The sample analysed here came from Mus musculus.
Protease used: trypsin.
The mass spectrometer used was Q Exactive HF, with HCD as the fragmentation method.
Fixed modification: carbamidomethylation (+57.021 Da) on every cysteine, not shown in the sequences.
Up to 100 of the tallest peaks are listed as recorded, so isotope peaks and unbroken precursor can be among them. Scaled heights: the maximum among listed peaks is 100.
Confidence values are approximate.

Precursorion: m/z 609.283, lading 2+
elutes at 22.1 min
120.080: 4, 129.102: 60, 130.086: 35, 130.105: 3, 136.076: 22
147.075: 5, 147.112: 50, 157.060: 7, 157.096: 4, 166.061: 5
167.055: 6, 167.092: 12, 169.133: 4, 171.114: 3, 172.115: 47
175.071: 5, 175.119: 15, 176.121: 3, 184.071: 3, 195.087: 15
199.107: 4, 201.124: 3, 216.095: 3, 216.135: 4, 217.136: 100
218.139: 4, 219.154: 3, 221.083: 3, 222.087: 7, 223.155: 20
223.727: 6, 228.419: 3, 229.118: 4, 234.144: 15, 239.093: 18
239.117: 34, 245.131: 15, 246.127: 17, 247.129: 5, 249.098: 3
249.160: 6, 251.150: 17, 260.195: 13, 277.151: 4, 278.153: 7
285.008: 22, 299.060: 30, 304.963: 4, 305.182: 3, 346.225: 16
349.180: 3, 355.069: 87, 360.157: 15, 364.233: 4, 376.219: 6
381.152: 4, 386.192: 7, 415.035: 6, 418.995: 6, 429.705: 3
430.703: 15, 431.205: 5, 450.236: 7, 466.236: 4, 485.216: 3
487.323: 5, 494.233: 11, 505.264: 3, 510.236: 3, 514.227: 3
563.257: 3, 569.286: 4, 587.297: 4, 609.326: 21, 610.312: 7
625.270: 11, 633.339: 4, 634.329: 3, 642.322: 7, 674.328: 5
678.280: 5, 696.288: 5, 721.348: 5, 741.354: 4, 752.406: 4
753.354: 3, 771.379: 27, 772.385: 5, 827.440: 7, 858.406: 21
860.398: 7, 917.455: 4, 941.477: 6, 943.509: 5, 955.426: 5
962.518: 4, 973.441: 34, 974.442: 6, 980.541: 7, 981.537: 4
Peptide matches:
#1 MLDSPSHTAMK (99%)
PTMs: none
Bonds covered: 8 of 10
From protein: HEAT repeat-containing protein 5B (Heatr5b, Q8C547)
Explained peaks:
147.112,y1
278.153,y2
450.236,y4
587.297,y5
674.328,y6
771.379,y7
386.192,y7++
858.406,y8
429.705,y8++
973.441,y9
245.131,b2
360.157,b3
129.102,y1-H2O
130.086,y1-NH3
569.286,y5-H2O
955.426,y9-H2O
217.136,a2
494.233,int. PSHTA
625.270,int. PSHTAM
130.105,y1-H2O isotope
218.139,a2 isotope
772.385,y7 isotope
974.442,y9 isotope